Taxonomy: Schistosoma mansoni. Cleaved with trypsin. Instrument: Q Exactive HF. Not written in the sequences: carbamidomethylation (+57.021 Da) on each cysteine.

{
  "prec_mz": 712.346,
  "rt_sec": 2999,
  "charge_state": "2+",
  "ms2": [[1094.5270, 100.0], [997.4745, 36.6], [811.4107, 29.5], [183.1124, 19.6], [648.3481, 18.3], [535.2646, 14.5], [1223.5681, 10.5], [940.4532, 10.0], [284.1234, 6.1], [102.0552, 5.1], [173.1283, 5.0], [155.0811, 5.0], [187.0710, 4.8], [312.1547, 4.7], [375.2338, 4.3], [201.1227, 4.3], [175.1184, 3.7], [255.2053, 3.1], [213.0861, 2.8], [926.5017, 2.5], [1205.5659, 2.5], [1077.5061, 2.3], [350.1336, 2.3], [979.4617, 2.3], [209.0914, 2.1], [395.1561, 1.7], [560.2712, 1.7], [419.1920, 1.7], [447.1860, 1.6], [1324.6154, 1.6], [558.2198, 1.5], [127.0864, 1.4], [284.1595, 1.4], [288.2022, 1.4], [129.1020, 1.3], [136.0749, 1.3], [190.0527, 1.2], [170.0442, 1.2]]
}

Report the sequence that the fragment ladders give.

Given a precursor m/z of 712.346 and a charge of 2+, the neutral mass equals 1422.677 Da.

From a start of water plus a proton (19.018), the y ions read from the C-terminal end:
y1 175.1184: +156.1006 = R
y2 288.2022: +113.0838 = L/I
y3 375.2338: +87.0316 = S
y4 535.2646: +160.0308 = C(+57.02)
y5 648.3481: +113.0835 = L/I
y6 811.4107: +163.0626 = Y
y7 940.4532: +129.0425 = E
y8 997.4745: +57.0213 = G
y9 1094.5270: +97.0525 = P
y10 1223.5681: +129.0411 = E
y11 1324.6154: +101.0473 = T
From the last y ion to the intact peptide (MH+): 99.07 = V

The matched sequence, VTEPGEYLCSIR, has a theoretical mass of 1422.681 Da. The mass differences alone cannot distinguish L from I.

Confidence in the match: 0.99
Labelled peaks: 1094.53 y9 | 997.47 y8 | 811.41 y6 | 183.11 b2-H2O | 648.35 y5 | 535.26 y4 | 1223.57 y10 | 940.45 y7 | 284.12 EPG internal | 102.06 Imm-E | 173.13 a2 | 155.08 PG internal | 187.07 GE internal | 312.15 b3-H2O | 375.23 y3 | 201.12 b2 | 175.12 y1 | 1205.57 y10-H2O | 1077.51 y9-NH3 | 350.13 GEY internal | 979.46 y8-H2O | 560.27 PGEYL internal | 447.19 PGEY internal | 1324.62 y11 | 127.09 PG-CO internal | 288.20 y2 | 136.07 Imm-Y